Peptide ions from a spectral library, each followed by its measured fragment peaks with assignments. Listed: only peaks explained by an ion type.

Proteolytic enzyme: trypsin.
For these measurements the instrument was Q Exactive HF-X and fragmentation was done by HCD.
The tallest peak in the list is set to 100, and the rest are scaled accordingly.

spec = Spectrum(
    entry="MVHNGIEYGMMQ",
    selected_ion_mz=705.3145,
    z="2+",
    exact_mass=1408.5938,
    mass_to_charge=[1263.546, 1132.507, 1104.513, 1001.464, 944.440, 781.377, 652.331, 624.341, 539.246, 482.226, 368.179, 278.121, 261.094, 147.078, 136.078, 130.052, 110.073, 104.055, 101.073],
    rel_int=[10, 35, 11, 39, 9, 17, 18, 7, 9, 7, 10, 63, 11, 100, 27, 39, 35, 45, 6],
    label=["b11", "b10", "a10", "b9", "b8", "b7", "b6", "a6", "b5", "b4", "b3", "y2", "y2-NH3", "y1", "Y immonium", "y1-NH3", "H immonium", "M immonium", "Q immonium"]
)
Match confidence: 0.99